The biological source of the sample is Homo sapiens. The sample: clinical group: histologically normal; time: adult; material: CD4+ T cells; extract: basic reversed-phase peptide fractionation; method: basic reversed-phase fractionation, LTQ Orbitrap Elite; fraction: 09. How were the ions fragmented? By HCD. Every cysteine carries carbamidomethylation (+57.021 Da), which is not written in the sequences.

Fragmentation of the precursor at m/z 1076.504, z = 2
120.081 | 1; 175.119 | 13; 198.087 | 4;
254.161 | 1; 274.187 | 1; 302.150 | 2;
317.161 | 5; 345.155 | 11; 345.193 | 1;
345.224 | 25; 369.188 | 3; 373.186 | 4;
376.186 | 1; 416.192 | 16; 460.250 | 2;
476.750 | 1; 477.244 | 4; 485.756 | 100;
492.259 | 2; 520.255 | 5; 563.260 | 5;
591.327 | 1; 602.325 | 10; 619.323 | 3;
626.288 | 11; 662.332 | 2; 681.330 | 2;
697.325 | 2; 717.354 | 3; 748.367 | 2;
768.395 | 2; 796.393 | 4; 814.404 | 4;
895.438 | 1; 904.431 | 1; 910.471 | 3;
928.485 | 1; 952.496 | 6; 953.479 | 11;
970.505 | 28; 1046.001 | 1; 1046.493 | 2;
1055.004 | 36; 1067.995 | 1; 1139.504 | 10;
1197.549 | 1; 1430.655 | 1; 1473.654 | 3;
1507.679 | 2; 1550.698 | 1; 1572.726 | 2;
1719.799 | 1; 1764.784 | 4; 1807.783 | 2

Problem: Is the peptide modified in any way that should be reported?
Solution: Modified: yes (carbamylation on the N-terminus).

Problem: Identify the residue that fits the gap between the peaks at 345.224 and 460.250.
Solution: The step is 115.026; aspartate (D) has residue mass 115.027 and matches it.

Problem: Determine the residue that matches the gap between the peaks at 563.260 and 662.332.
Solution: The peaks are 99.072 apart, matching valine (V) with residue mass 99.068.

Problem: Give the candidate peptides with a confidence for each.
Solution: (+43.01)-PGFAFVEFEDPRDAADAVR
Confidence: 0.99
Next best: none close

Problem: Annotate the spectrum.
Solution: 175.119 (y(1)); 274.187 (y(2)); 345.224 (y(3)); 460.250 (y(4)); 602.325 (y(6)); 717.354 (y(7)); 970.505 (y(9)); 485.756 (y(9)(2+)); 681.330 (y(12)(2+)); 904.431 (y(16)(2+)); 198.087 (b(2)); 345.155 (b(3)); 416.192 (b(4)); 563.260 (b(5)); 662.332 (b(6)); 1550.698 (b(13)); 1807.783 (b(16)); 952.496 (y(9)-H2O); 953.479 (y(9)-NH3); 476.750 (y(9)-H2O(2+)); 477.244 (y(9)-NH3(2+)); 1197.549 (y(11)-NH3); 1473.654 (y(13)-NH3); 1572.726 (y(14)-NH3); 1719.799 (y(15)-NH3); 317.161 (a(3)); 1067.995 (prec-NH3(2+)); 254.161 (internal-PR); 369.188 (internal-DPR); 376.186 (internal-FVE); 626.288 (internal-PRDAAD); 120.081 (F immonium)

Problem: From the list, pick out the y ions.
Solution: y1, y2, y3, y4, y6, y7, y9, y12 and y16.